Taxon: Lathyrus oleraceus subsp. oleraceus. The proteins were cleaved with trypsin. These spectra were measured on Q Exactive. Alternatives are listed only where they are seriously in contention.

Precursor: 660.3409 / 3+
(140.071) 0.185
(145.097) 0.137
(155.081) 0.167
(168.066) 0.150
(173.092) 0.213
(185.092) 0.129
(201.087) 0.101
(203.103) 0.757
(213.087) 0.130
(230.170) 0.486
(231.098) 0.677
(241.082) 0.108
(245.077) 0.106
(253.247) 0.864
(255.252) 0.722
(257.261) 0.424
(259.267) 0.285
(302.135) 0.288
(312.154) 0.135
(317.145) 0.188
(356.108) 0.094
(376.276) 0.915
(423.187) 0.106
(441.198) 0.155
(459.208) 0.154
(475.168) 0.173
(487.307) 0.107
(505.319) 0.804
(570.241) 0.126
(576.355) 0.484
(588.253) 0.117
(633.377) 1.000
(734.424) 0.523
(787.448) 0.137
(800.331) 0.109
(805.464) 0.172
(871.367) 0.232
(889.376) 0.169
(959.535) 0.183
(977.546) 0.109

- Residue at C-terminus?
  Lysine, written K.

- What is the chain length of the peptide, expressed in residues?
  A total of 17 residues.

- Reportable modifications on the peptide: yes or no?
  Yes: a TMT 6/10/11-plex tag on K17.

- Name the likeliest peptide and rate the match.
  TEEDLTEAIATATGAEK(tmt)
Match probability: 0.99

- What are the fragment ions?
  - internal-AT-CO, 145.10
- internal-AT-H2O, 155.08
- internal-AT, 173.09
- internal-EA, 201.09
- a2, 203.10
- b2-H2O, 213.09
- cleaved tag, 230.17
- b2, 231.10
- internal-ED, 245.08
- internal-TEA, 302.14
- y1, 376.28
- internal-EDLT, 459.21
- b4, 475.17
- y2-H2O, 487.31
- y2, 505.32
- b5-H2O, 570.24
- y3, 576.36
- b5, 588.25
- y4, 633.38
- y5, 734.42
- y6-H2O, 787.45
- b7-H2O, 800.33
- y6, 805.46
- b8-H2O, 871.37
- b8, 889.38
- y8-H2O, 959.54
- y8, 977.55

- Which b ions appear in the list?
  b2, b4, b5 and b8.

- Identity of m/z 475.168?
  It is b4 at m/z 475.168: the first 4 residues (TEED), charge 1+.

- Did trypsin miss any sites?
  Zero.

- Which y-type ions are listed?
  y1, y2, y3, y4, y5, y6 and y8.